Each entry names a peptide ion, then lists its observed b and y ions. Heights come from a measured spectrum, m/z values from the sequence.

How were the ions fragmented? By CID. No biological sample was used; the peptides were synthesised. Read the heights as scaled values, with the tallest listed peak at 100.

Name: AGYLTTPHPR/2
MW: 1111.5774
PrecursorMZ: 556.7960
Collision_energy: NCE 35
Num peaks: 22
175.119 3 y1
272.172 24 y2
292.129 31 b3
304.169 1 y5²⁺
354.693 2 y6²⁺
405.213 10 b4
409.231 6 y3
411.235 13 y7²⁺
421.214 1 b8²⁺
492.767 22 y8²⁺
506.261 94 b5
506.283 94 y4
521.277 9 y9²⁺
607.309 61 b6
607.331 61 y5
704.361 1 b7
708.379 100 y6
821.463 17 y7
841.420 24 b8
938.473 2 b9
984.526 1 y8
1041.548 1 y9

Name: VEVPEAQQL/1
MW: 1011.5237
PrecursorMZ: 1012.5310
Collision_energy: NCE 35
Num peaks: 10
328.187 2 b3
388.219 2 y3
459.256 2 y4
554.282 11 b5
625.319 7 b6
685.352 100 y6
753.378 18 b7
784.420 23 y7
881.436 30 b8
913.463 1 y8

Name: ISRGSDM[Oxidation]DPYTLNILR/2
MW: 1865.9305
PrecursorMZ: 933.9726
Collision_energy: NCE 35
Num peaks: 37
288.203 1 y2
357.224 1 b3
401.287 1 y3
414.246 1 b4
488.214 1 b9²⁺
495.293 1 y8²⁺
501.278 1 b5
515.330 1 y4
616.305 32 b6
620.269 1 b11²⁺
626.324 1 y10²⁺
628.414 2 y5
727.353 1 y12²⁺
729.462 2 y6
733.833 1 b13²⁺
755.864 1 y13²⁺
763.340 1 b7
790.375 1 b14²⁺
833.914 3 y14²⁺
846.917 2 b15²⁺
877.431 5 y15²⁺
878.367 51 b8
892.525 10 y7
975.420 1 b9
989.578 100 y8
1104.605 2 y9
1138.483 1 b10
1239.531 1 b11
1251.640 21 y10
1352.615 1 b12
1366.667 1 y11
1453.699 1 y12
1466.658 1 b13
1510.721 1 y13
1579.742 1 b14
1666.822 1 y14
1692.826 2 b15

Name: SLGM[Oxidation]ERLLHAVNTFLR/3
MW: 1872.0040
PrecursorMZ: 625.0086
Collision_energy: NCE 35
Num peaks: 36
201.123 5 b2
258.145 3 b3
288.203 2 y2
345.666 3 b6²⁺
375.219 3 y6²⁺
402.208 2 b7²⁺
405.180 2 b4
435.271 6 y3
479.267 52 y8²⁺
527.279 69 b9²⁺
534.223 3 b5
535.809 4 y9²⁺
536.319 22 y4
562.798 74 b10²⁺
592.351 4 y10²⁺
612.332 20 b11²⁺
650.362 38 y5
669.353 14 b12²⁺
670.401 23 y11²⁺
690.324 2 b6
719.877 5 b13²⁺
734.923 14 y12²⁺
749.430 52 y6
793.411 6 b14²⁺
803.408 7 b7
808.440 10 y13²⁺
820.468 66 y7
836.951 100 y14²⁺
849.953 6 b15²⁺
893.493 2 y15²⁺
916.492 32 b8
957.526 16 y8
1053.551 2 b9
1070.611 1 y9
1124.588 1 b10
1183.695 1 y10

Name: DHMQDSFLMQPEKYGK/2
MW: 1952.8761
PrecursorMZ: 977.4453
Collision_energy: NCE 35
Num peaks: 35
367.198 8 y3
384.134 5 b3
495.293 7 y4
512.192 4 b4
547.289 1 y9²⁺
553.226 1 b9²⁺
617.255 1 b10²⁺
624.335 2 y5
627.219 11 b5
664.339 1 y11²⁺
714.251 4 b6
721.388 46 y6
730.303 1 b12²⁺
785.882 1 y13²⁺
794.350 1 b13²⁺
849.446 9 y7
851.402 26 y14²⁺
861.320 9 b7
875.882 10 b14²⁺
904.393 15 b15²⁺
919.932 100 y15²⁺
980.487 1 y8
1093.571 14 y9
1105.444 20 b9
1233.503 50 b10
1240.639 7 y10
1327.672 29 y11
1330.555 2 b11
1442.698 10 y12
1459.598 5 b12
1570.757 10 y13
1587.693 5 b13
1701.797 6 y14
1750.756 1 b14
1807.778 1 b15

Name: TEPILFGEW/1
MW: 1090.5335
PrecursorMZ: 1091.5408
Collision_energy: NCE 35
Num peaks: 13
328.150 1 b3
334.140 2 y2
391.161 1 y3
441.234 2 b4
538.230 7 y4
554.318 10 b5
651.314 16 y5
701.387 25 b6
758.408 11 b7
764.398 1 y6
861.451 100 y7
887.451 65 b8
990.493 1 y8

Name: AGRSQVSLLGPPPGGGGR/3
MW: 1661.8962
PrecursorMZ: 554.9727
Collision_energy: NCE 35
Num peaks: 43
175.119 1 y1
202.106 1 y5²⁺
232.140 1 y2
250.632 2 y6²⁺
285.167 1 b3
289.162 1 y3
299.159 9 y7²⁺
300.167 1 b6²⁺
346.183 1 y4
347.685 84 y8²⁺
372.199 1 b4
376.196 25 y9²⁺
400.225 11 b8²⁺
403.205 2 y5
432.738 7 y10²⁺
456.767 46 b9²⁺
485.277 100 b10²⁺
489.280 3 y11²⁺
500.258 9 y6
532.796 4 y12²⁺
533.804 8 b11²⁺
582.330 2 y13²⁺
597.310 13 y7
599.326 3 b6
630.857 1 b13²⁺
646.359 1 y14²⁺
659.367 1 b14²⁺
686.358 3 b7
687.878 1 b15²⁺
689.875 1 y15²⁺
694.363 84 y8
716.389 2 b16²⁺
744.900 1 b17²⁺
751.385 51 y9
767.926 1 y16²⁺
796.437 1 y17²⁺
799.442 11 b8
864.469 4 y10
912.526 15 b9
969.548 32 b10
977.553 1 y11
1064.585 1 y12
1066.600 1 b11

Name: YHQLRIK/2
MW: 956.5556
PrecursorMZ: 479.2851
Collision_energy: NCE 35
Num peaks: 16
147.113 2 y1
260.197 4 y2
265.195 1 y4²⁺
301.130 84 b2
329.224 1 y5²⁺
349.690 3 b5²⁺
397.753 52 y6²⁺
406.232 5 b6²⁺
416.298 17 y3
429.188 26 b3
529.382 26 y4
542.272 4 b4
657.441 100 y5
698.373 8 b5
794.500 2 y6
811.457 11 b6

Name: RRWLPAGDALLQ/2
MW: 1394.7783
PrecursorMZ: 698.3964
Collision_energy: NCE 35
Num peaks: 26
260.160 3 y2
313.210 2 b2
373.245 1 y3
390.735 1 b6²⁺
419.246 2 b7²⁺
444.282 2 y4
476.759 100 b8²⁺
499.289 1 b3
512.278 7 b9²⁺
568.820 19 b10²⁺
612.373 4 b4
616.330 1 y6
620.346 1 y11²⁺
625.362 27 b11²⁺
687.367 1 y7
709.426 1 b5
780.463 1 b6
784.420 4 y8
837.484 1 b7
897.504 1 y9
952.511 7 b8
1023.548 1 b9
1083.583 1 y10
1136.632 1 b10
1239.684 1 y11
1249.716 1 b11

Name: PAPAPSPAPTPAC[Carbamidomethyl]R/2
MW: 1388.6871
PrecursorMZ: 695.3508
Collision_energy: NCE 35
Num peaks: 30
266.150 2 b3
335.150 1 y2
337.187 8 b4
386.692 1 y7²⁺
406.187 1 y3
434.240 1 b5
435.219 6 y8²⁺
478.735 1 y9²⁺
503.239 5 y4
521.272 4 b6
527.261 32 y10²⁺
562.779 2 y11²⁺
604.287 1 y5
611.306 100 y12²⁺
618.325 1 b7
646.824 9 y13²⁺
689.362 1 b8
701.340 5 y6
772.377 1 y7
786.414 1 b9
869.430 15 y8
887.462 2 b10
956.462 3 y9
984.515 1 b11
1053.515 35 y10
1055.552 1 b12
1124.552 2 y11
1215.583 1 b13
1221.604 4 y12
1292.642 1 y13

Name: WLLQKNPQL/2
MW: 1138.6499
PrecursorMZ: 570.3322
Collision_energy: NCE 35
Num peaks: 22
260.160 1 y2
300.171 25 b2
300.179 25 y5²⁺
335.208 1 b5²⁺
357.213 12 y3
364.208 1 y6²⁺
392.229 1 b6²⁺
413.255 14 b3
420.751 12 y7²⁺
440.756 5 b7²⁺
471.256 5 y4
477.293 2 y8²⁺
504.785 100 b8²⁺
541.313 13 b4
599.351 20 y5
669.408 4 b5
727.410 21 y6
783.451 13 b6
840.494 48 y7
880.504 4 b7
953.578 2 y8
1008.562 3 b8

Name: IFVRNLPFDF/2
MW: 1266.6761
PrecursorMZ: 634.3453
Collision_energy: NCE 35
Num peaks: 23
261.160 5 b2
281.113 7 y2
315.690 1 b5²⁺
360.228 18 b3
372.232 1 b6²⁺
420.758 4 b7²⁺
428.182 1 y3
494.292 3 b8²⁺
504.269 1 y8²⁺
516.329 4 b4
525.234 88 y4
551.806 70 b9²⁺
577.803 2 y9²⁺
630.372 1 b5
638.318 1 y5
743.456 100 b6
752.361 1 y6
840.509 2 b7
908.462 3 y7
987.577 14 b8
1007.531 9 y8
1102.604 4 b9
1154.599 1 y9

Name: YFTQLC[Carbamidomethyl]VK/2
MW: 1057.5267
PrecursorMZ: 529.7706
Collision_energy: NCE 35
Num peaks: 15
246.181 2 y2
260.152 2 y4²⁺
311.139 33 b2
374.705 4 y6²⁺
406.212 12 y3
412.187 7 b3
448.239 1 y7²⁺
519.296 11 y4
540.245 2 b4
647.354 10 y5
653.329 6 b5
748.402 100 y6
813.360 1 b6
895.471 6 y7
912.428 10 b7